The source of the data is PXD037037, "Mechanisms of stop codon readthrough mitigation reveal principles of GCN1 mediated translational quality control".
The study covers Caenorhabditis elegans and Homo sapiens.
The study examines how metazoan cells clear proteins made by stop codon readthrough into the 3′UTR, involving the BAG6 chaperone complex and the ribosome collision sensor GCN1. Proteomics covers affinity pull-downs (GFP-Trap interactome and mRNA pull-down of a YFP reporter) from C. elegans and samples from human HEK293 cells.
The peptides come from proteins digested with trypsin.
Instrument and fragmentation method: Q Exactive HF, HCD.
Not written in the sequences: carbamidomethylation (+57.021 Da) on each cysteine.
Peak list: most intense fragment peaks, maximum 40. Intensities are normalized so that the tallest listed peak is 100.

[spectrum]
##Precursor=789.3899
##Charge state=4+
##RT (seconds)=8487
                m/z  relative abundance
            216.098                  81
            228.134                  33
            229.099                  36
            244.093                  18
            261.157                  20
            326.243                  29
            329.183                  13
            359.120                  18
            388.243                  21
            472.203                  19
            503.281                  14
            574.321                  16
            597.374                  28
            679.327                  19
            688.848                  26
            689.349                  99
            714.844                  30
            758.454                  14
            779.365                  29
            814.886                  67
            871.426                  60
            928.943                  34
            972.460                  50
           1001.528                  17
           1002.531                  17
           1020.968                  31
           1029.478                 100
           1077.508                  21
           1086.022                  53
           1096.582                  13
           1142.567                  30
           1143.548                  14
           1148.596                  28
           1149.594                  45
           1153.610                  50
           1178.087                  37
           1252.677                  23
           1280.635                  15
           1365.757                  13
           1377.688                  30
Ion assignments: [(388.24, "y3"), (679.33, "y12²⁺"), (714.84, "y13²⁺"), (779.37, "y14²⁺"), (814.89, "y15²⁺"), (928.94, "y17²⁺"), (972.46, "y18²⁺"), (1029.48, "y19²⁺"), (1086.02, "y20²⁺"), (1142.57, "y21²⁺"), (1178.09, "y22²⁺"), (216.10, "b2"), (329.18, "b3"), (871.43, "b8"), (1020.97, "y19-NH3²⁺"), (1077.51, "y20-NH3²⁺"), (228.13, "internal LN"), (244.09, "internal NE"), (359.12, "internal DNE"), (472.20, "internal LDNE")]
Candidate: SQLDNEIALLNSDIAEAHTELSASEDRGR
Assignment confidence: 0.90
Elemental formula: C129H212N40O52
Calculated mass: 3153.5174 Da
Precursor error: +4.1 ppm
Bonds covered: 13 of 28
From protein: Myosin-2 (myo-2, P12845)
Residues: 1744-1772
Species: Caenorhabditis elegans
Observed mass: 3153.530 Da
Residues whose order the peaks leave open: S1-Q2, D4-I7, D13-I14, H18-D26, R27-R29
Likely interfering peptide: IVLVGSGVTLYESLK (2+, m/z 789.46): b3 326.24, y11 1153.61, y12 1252.68, y13 1365.76